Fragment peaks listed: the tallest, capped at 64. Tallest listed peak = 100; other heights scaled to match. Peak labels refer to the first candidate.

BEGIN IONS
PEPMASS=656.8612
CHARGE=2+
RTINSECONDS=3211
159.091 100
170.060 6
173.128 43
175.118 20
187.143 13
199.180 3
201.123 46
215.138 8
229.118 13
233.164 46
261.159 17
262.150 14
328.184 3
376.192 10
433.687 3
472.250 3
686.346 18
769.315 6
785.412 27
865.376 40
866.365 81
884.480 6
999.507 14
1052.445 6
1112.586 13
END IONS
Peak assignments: 201.123: b2 | 173.128: a2 | 785.412: y7 | 175.118: y1 | 686.346: y6 | 999.507: y9 | 1112.586: y10 | 884.480: y8 | 472.250: y4 | 328.184: internal VLD
Peptide matches:
* TVLDVVVDEAPR 0.99
PTMs: none
Elemental formula: C57H97N15O20
Monoisotopic mass: 1311.7034 Da
Explained intensity: 35%
Measured neutral mass: 1311.708 Da
Stretches of unproven order: T1-V2, V7-D8, E9-P11

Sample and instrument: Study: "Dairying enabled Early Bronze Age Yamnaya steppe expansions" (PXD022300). Conditions of this sample: organism: Homo sapiens; material: dental calculus (ancient). Protease used: trypsin. Analysis was carried out on Q Exactive HF.